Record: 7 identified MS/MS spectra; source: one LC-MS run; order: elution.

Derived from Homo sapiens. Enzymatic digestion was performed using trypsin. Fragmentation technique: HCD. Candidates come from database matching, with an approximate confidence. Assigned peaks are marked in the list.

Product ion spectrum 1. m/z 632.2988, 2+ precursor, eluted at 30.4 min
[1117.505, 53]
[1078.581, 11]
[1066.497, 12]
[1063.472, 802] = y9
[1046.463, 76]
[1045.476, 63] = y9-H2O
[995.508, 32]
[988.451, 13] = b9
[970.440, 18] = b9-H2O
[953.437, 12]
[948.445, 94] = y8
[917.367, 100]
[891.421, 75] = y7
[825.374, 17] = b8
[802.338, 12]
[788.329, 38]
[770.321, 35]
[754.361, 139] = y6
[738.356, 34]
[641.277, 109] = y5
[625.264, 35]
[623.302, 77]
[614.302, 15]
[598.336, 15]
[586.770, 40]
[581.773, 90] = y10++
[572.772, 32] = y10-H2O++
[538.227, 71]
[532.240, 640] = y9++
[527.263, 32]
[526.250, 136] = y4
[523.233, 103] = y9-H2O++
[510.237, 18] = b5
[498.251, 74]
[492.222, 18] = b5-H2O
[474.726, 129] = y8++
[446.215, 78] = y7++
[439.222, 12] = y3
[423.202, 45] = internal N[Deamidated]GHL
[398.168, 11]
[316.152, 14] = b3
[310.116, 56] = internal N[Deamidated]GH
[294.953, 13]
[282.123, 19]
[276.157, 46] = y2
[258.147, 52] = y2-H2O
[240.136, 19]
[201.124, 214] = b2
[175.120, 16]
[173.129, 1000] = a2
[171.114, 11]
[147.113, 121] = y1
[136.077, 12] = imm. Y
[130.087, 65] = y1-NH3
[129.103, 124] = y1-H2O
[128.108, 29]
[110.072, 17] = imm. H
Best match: TVN[Deamidated]GHLDSYEK
Estimated probability: 99%
Calculated monoisotopic mass: 1262.5779 Da
Mass error: +4.1 ppm
Matched intensity: 83%
Source protein: Suppressor of cytokine signaling 3 (SOCS3, O14543)
Order taken from the database: none

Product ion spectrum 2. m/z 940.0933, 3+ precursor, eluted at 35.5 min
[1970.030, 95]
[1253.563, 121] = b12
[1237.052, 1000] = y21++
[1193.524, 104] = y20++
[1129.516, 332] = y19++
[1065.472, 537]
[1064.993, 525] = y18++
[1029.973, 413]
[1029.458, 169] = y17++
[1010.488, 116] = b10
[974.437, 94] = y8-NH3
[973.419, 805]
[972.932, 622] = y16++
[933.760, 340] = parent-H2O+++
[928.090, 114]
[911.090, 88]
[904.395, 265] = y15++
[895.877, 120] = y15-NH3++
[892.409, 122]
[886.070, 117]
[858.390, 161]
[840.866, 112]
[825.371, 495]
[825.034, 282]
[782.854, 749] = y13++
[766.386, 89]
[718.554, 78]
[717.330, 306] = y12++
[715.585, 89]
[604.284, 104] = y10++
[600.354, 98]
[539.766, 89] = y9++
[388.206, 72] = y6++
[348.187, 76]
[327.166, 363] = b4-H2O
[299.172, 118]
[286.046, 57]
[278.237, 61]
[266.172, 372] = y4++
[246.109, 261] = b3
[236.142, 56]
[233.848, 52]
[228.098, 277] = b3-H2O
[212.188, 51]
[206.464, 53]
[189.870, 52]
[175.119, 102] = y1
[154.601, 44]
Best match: SGTVSQEALHQDMPEESSEEDSLRR with an M+1 precursor
Estimated probability: 90%
Calculated monoisotopic mass: 2816.2519 Da
Matched intensity: 60%
Source protein: Activating molecule in BECN1-regulated autophagy protein 1 (AMBRA1, Q9C0C7)
Order taken from the database: S1-T3, Q11-D12, P14-E15, S17-E19, E20-D21, S22-R24

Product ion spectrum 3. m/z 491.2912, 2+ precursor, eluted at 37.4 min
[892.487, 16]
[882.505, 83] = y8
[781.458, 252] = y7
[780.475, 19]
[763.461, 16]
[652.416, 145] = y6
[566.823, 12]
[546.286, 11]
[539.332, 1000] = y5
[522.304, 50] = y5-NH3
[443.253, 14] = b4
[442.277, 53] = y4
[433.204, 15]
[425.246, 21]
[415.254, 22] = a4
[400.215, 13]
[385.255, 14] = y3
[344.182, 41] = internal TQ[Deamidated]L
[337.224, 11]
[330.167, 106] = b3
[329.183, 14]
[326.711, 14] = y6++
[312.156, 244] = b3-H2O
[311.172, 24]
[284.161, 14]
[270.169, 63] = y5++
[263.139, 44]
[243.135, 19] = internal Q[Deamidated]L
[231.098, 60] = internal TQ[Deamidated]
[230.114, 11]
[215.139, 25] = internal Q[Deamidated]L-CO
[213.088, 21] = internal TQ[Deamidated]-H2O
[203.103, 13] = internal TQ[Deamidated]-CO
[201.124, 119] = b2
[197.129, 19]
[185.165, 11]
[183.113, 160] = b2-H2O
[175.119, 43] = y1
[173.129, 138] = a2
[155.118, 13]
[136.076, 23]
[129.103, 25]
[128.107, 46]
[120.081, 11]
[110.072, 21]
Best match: VTQ[Deamidated]LPGPIR
Estimated probability: 99%
Calculated monoisotopic mass: 980.5655 Da
Mass error: +2.4 ppm
Matched intensity: 87%
Source protein: Suppressor of cytokine signaling 3 (SOCS3, O14543)
Order taken from the database: P7-I8

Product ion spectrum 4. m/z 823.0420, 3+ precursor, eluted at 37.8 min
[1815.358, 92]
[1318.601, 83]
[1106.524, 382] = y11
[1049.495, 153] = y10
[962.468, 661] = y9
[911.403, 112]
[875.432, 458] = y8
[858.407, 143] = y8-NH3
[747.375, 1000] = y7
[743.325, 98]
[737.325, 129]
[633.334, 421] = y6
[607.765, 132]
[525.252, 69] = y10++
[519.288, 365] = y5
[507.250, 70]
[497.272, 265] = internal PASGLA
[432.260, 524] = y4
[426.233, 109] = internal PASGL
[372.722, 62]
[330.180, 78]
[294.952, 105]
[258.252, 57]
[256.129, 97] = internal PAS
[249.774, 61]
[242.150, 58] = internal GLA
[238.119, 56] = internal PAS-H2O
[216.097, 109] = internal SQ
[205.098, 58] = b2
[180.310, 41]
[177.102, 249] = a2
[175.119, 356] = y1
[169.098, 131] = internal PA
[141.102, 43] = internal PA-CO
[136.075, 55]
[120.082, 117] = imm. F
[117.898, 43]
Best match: GFPASGLATESDGGNGSSQNNSGSIR
Estimated probability: 90%
Calculated monoisotopic mass: 2466.1007 Da
Mass error: +1.4 ppm
Matched intensity: 83%
Source protein: Activating molecule in BECN1-regulated autophagy protein 1 (AMBRA1, Q9C0C7)
Order taken from the database: G1-F2, P3-N15, G23-I25

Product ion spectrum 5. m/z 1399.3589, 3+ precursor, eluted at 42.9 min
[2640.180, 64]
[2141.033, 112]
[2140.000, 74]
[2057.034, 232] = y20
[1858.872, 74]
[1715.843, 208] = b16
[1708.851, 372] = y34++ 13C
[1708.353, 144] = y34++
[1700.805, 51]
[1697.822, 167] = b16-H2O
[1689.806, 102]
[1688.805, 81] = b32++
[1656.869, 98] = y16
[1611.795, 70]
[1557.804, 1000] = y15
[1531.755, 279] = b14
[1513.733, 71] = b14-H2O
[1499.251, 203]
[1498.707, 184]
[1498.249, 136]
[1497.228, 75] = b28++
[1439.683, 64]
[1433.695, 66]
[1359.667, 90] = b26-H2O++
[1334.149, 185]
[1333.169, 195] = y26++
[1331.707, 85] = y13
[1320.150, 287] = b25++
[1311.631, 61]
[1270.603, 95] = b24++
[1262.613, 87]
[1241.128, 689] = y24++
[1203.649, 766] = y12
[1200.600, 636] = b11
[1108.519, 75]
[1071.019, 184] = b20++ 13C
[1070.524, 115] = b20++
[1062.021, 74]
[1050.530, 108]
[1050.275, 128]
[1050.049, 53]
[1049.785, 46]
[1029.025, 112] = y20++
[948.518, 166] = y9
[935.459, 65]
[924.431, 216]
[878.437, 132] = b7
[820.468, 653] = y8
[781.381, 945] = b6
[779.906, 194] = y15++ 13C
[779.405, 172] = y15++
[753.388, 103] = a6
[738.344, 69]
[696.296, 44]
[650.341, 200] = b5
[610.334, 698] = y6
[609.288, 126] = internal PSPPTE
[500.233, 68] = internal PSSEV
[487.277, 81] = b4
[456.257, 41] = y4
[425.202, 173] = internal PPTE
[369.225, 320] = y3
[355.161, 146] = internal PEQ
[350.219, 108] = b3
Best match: LVHHYMPPPGAPSFPSPPTEPSSEVPEQPSAQPLPGSPPR
Estimated probability: 90%
Calculated monoisotopic mass: 4195.0473 Da
Mass error: +1.8 ppm
Matched intensity: 81%
Source protein: Suppressor of cytokine signaling 3 (SOCS3, O14543)
Order taken from the database: L1-H3, P8-A11, P12-F14, P15-S16, P17-E20, P21-E24, P26-E27, P29-A31, P33-L34, P35-G36, P38-R40

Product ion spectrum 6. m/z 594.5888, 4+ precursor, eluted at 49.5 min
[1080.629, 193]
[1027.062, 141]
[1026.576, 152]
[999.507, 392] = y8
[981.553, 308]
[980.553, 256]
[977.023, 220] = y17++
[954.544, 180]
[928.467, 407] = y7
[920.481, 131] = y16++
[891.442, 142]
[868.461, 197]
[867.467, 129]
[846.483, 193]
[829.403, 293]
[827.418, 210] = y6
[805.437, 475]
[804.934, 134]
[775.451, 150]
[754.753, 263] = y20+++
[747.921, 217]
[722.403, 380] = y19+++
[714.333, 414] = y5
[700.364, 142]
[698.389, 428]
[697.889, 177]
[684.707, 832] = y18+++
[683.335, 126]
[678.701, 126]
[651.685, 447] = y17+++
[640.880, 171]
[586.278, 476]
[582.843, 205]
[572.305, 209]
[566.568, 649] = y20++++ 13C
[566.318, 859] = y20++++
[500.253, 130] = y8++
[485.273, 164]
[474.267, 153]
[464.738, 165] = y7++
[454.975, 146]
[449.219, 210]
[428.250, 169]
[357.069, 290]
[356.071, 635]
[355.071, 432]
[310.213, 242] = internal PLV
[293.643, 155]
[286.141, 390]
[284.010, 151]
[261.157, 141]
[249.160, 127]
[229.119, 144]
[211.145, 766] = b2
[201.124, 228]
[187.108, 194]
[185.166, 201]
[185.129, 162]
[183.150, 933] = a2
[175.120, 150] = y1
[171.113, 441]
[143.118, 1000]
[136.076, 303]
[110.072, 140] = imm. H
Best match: IPLVLSRPLSSNVATLQ[Deamidated]HLC[Carbamidomethyl]R
Estimated probability: 99%
Calculated monoisotopic mass: 2374.3155 Da
Mass error: +4.5 ppm
Matched intensity: 41%
Source protein: Suppressor of cytokine signaling 3 (SOCS3, O14543)
Order taken from the database: S6-V13, Q17-C20

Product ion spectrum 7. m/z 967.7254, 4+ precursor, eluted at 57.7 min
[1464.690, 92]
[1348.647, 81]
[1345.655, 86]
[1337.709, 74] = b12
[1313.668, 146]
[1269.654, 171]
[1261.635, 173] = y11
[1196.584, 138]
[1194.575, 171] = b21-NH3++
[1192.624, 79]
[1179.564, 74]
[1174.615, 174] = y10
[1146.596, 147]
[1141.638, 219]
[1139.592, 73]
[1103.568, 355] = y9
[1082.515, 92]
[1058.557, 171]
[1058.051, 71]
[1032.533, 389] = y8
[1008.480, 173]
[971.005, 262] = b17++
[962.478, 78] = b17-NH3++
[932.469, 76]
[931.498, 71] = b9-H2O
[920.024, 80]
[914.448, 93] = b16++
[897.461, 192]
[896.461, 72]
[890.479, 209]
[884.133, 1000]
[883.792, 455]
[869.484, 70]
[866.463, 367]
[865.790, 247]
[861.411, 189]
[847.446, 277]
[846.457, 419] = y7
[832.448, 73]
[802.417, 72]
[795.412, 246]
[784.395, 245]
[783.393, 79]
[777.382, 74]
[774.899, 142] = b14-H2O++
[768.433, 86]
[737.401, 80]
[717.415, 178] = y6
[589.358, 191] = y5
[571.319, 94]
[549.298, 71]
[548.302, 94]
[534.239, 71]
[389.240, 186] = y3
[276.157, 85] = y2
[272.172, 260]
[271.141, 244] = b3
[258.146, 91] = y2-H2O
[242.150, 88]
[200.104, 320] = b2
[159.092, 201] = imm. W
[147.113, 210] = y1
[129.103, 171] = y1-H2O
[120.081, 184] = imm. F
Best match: AQAISVLHEM[Oxidation]IQQTFNLFSTEDSSAAWEQSLLEK
Estimated probability: 90%
Calculated monoisotopic mass: 3866.8673 Da
Mass error: +1.3 ppm
Matched intensity: 40%
Order taken from the database: A1-Q2, I4-Q12, Q13-N16, F18-S23, S30-L31